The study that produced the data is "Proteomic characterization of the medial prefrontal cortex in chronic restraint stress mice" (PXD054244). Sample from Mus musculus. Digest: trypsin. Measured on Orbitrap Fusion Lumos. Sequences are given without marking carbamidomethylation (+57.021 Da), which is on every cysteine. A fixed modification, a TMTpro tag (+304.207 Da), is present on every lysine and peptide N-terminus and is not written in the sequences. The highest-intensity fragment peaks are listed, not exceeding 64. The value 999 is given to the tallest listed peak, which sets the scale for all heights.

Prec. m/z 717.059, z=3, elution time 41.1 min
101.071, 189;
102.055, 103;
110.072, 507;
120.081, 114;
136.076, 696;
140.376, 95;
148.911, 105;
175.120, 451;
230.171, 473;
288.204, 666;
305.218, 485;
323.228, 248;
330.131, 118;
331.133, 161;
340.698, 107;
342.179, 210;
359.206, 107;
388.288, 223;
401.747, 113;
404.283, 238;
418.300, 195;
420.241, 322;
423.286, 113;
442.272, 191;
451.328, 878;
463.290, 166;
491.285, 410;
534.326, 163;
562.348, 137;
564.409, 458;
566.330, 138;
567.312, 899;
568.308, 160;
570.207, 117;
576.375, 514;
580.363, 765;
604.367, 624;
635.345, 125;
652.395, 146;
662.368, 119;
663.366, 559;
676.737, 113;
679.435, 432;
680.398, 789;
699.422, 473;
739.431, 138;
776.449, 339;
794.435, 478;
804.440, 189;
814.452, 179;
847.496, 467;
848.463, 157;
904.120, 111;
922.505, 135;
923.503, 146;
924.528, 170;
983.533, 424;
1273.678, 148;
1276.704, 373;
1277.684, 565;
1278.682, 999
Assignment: DFINQQADAYVEK (confidence 99%)
Bond coverage: 8 of 12 | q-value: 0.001 | Protein: Secretogranin-3 (Scg3, P47867) | Residues: 441-453 | Organism: Mus musculus | Residues the ladder does not order: Q6-Y10
Fragment ions:
  101.071 immonium Q
  102.055 immonium E
  120.081 immonium F
  136.076 immonium Y
  305.218 whole tag
  420.241 b1
  451.328 y1
  562.348 y2-H2O
  567.312 b2
  580.363 y2
  652.395 a3
  679.435 y3
  680.398 b3
  794.435 b4
  922.505 b5
  923.503 b5 M+1